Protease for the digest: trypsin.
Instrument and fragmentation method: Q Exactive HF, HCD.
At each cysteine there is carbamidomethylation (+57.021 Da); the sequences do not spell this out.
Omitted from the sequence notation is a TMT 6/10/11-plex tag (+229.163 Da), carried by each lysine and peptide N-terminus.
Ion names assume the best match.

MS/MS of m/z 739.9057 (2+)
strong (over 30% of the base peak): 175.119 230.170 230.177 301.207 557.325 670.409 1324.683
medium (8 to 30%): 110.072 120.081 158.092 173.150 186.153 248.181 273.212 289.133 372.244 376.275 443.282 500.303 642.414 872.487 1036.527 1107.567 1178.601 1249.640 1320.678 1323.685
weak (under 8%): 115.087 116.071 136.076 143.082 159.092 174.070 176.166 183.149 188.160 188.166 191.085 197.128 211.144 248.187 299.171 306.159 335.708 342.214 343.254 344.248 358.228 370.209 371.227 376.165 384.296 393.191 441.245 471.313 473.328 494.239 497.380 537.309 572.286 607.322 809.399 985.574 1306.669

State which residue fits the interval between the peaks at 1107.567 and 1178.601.
For a gap of 71.034, the match is alanine (A), with residue mass 71.037.

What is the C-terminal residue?
R = arginine.

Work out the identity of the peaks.
y1 +R: 175.12
y2 +M: 306.16
y3 +S: 393.19
y4 +T: 494.24
y5 +L: 607.32
y7 +AM: 809.40
y10 +GGL: 1036.53
y11 +A: 1107.57
y12 +A: 1178.60
b1 +A: 301.21
b2 +A: 372.24
b3 +A: 443.28
b4 +G: 500.30
b5 +G: 557.33
b6 +L: 670.41
b8 +AM: 872.49
b9 +L: 985.57
y1-NH3: 158.09
y2-NH3: 289.13
y3-NH3: 376.17
a1: 273.21
a2: 344.25
a6: 642.41
AA-CO internal: 115.09
AA internal: 143.08
AGGL internal: 299.17
tag ion: 230.17

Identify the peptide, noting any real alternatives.
AAAGGLAMLTSMR
Assignment confidence: 0.99
Alternative assignments: nothing close

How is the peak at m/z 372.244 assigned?
That peak, m/z 372.244, is b2: the first 2 residues (AA), charge 1+.

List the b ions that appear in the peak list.
b1, b2, b3, b4, b5, b6, b8 and b9.